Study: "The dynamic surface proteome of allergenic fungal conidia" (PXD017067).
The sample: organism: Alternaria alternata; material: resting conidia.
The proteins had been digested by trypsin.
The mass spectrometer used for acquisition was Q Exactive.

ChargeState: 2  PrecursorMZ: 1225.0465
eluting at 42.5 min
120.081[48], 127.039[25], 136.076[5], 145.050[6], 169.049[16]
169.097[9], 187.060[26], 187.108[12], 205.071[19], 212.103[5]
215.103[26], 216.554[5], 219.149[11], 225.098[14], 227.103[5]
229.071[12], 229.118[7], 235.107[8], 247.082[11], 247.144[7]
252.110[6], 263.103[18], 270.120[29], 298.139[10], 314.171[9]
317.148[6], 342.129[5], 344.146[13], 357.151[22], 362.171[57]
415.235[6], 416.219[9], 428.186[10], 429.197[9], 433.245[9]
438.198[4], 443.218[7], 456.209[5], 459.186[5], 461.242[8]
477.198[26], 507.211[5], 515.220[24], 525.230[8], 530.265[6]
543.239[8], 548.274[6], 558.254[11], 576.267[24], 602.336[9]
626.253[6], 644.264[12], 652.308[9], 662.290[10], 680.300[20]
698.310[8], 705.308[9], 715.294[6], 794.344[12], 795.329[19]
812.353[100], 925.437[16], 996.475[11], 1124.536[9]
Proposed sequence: VDFVDVEYNDEGAALPAESASHN
P(correct): 99%
Elemental formula: C105H153N27O41; Precursor mass error: +2.7 ppm; Bond coverage: 14 of 22; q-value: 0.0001; Termini: one end was not made by the enzyme
What each peak is:
270.12: y2
357.15: y3
428.19: y4
515.22: y5
644.26: y6
715.29: y7
812.35: y8
925.44: y9
996.48: y10
1124.54: y12
215.10: b2
362.17: b3
461.24: b4
576.27: b5
252.11: y2-H2O
626.25: y6-H2O
794.34: y8-H2O
795.33: y8-NH3
558.25: b5-H2O
187.11: a2
433.25: a4
548.27: a5
169.10: int(PA)
219.15: int(FV-CO)
225.10: int(SH)
229.12: int(VE)
235.11: int(DF-CO)
247.14: int(FV)
263.10: int(DF)
298.14: int(PAE)
314.17: int(VDV)
344.15: int(DVE)
456.21: int(PAESA)
477.20: int(DFVD)
507.21: int(DVEY)
543.24: int(PAESAS)
120.08: immonium F
136.08: immonium Y